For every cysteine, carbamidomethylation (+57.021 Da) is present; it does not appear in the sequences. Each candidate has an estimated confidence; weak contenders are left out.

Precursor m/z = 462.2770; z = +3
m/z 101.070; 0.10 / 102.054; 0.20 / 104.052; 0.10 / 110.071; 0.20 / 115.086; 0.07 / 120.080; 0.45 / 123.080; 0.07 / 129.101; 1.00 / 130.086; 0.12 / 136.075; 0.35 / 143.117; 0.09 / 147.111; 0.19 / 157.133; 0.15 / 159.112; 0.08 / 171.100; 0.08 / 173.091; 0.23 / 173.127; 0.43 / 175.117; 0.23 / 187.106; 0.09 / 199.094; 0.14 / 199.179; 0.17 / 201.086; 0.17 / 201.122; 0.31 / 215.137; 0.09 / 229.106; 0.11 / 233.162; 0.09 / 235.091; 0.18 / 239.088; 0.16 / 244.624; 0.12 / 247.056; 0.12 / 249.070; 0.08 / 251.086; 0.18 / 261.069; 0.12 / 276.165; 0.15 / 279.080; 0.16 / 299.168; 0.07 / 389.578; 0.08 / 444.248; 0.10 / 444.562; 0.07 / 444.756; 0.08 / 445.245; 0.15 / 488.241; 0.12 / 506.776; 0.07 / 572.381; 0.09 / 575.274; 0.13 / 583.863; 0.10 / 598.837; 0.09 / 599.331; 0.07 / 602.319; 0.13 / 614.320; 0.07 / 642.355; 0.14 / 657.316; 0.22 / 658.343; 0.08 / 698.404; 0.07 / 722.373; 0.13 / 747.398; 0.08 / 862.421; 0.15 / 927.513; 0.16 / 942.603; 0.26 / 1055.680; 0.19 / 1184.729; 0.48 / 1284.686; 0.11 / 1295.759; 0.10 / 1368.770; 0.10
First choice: AEEILEKGLKVR
Posterior probability: 0.90
PTMs: none | Molecular formula: C61H109N17O19 | Monoisotopic mass: 1383.8086 Da | Precursor mass error: +0.4 ppm | Intensity explained: 20% | Species: Homo sapiens | Observed mass: 1383.809 Da | Residues whose order the peaks leave open: A1-E2, L5-K7, G8-V11
Ion assignments:
m/z 101.070; 0.10 unassigned / 102.054; 0.20 E immonium / 104.052; 0.10 unassigned / 110.071; 0.20 unassigned / 115.086; 0.07 unassigned / 120.080; 0.45 unassigned / 123.080; 0.07 unassigned / 129.101; 1.00 unassigned / 130.086; 0.12 unassigned / 136.075; 0.35 unassigned / 143.117; 0.09 unassigned / 147.111; 0.19 unassigned / 157.133; 0.15 unassigned / 159.112; 0.08 unassigned / 171.100; 0.08 unassigned / 173.091; 0.23 a_2 / 173.127; 0.43 unassigned / 175.117; 0.23 y_1 / 187.106; 0.09 unassigned / 199.094; 0.14 unassigned / 199.179; 0.17 unassigned / 201.086; 0.17 b_2 / 201.122; 0.31 unassigned / 215.137; 0.09 unassigned / 229.106; 0.11 unassigned / 233.162; 0.09 unassigned / 235.091; 0.18 unassigned / 239.088; 0.16 unassigned / 244.624; 0.12 unassigned / 247.056; 0.12 unassigned / 249.070; 0.08 unassigned / 251.086; 0.18 unassigned / 261.069; 0.12 unassigned / 276.165; 0.15 unassigned / 279.080; 0.16 unassigned / 299.168; 0.07 unassigned / 389.578; 0.08 unassigned / 444.248; 0.10 unassigned / 444.562; 0.07 unassigned / 444.756; 0.08 unassigned / 445.245; 0.15 unassigned / 488.241; 0.12 unassigned / 506.776; 0.07 unassigned / 572.381; 0.09 y_5 / 575.274; 0.13 unassigned / 583.863; 0.10 y_10-H2O++ / 598.837; 0.09 unassigned / 599.331; 0.07 unassigned / 602.319; 0.13 unassigned / 614.320; 0.07 unassigned / 642.355; 0.14 unassigned / 657.316; 0.22 unassigned / 658.343; 0.08 unassigned / 698.404; 0.07 unassigned / 722.373; 0.13 unassigned / 747.398; 0.08 unassigned / 862.421; 0.15 unassigned / 927.513; 0.16 unassigned / 942.603; 0.26 y_8 / 1055.680; 0.19 y_9 / 1184.729; 0.48 y_10 / 1284.686; 0.11 unassigned / 1295.759; 0.10 y_11-H2O / 1368.770; 0.10 unassigned

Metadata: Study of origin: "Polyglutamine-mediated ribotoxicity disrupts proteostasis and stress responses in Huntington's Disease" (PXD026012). Species in the dataset: Homo sapiens and Mus musculus. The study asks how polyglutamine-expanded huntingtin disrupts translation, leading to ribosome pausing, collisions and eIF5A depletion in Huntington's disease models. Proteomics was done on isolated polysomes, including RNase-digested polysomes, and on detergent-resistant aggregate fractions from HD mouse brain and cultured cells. The sample: method: HCD, Orbitrap MS/MS peak list (MaxQuant). Proteins were digested with trypsin. Where isotope peaks gave a fragment's charge, it was converted to its singly charged m/z.